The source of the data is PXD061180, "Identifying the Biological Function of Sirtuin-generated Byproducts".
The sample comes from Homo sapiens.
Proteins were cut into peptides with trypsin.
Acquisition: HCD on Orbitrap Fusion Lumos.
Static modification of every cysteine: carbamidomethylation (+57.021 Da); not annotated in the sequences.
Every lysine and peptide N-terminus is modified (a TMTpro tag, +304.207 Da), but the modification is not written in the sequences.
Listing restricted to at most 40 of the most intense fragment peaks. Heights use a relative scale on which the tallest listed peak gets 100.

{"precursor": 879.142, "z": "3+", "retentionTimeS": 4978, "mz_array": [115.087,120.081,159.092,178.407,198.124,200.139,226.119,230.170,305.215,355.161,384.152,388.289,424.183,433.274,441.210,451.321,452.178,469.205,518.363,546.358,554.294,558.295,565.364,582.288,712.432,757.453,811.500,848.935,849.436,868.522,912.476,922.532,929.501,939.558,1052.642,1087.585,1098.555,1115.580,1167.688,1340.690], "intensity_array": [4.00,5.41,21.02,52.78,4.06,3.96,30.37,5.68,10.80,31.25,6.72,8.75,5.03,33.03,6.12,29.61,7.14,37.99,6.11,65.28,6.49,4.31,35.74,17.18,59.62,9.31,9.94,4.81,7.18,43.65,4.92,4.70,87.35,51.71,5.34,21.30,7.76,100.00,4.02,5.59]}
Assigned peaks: F immonium 120.081, W immonium 159.092, int. PQ-CO 198.124, int. PQ 226.119, cleaved tag 305.215, int. PQE 355.161, int. PNGD 384.152, b1 433.274, y1 451.321, int. PQEN 469.205, a2 518.363, b2 546.358, y2 565.364, int. PQENI 582.288, y3 712.432, b4 757.453, y4 811.500, y5 868.522, b6-NH3 912.476, y6-NH3 922.532, b6 929.501, y6 939.558, y7 1052.642, a7 1087.585, b7-NH3 1098.555, b7 1115.580, b9 1340.690
Match: QLPNGDWPQENIAGVFNK
P(correct): 0.99
Modified residues: only the fixed ones; Formula: C107[13C]14H185N27[15N]4O34; Calculated monoisotopic mass: 2634.4051 Da; Bonds covered: 13 of 17; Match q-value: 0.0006; Source protein: Lanosterol synthase (LSS, P48449); Organism: Homo sapiens; Observed mass: 2634.404 Da; Order not fixed by the main ion series: P3-N4, G5-D6, P8-Q9, E10-N11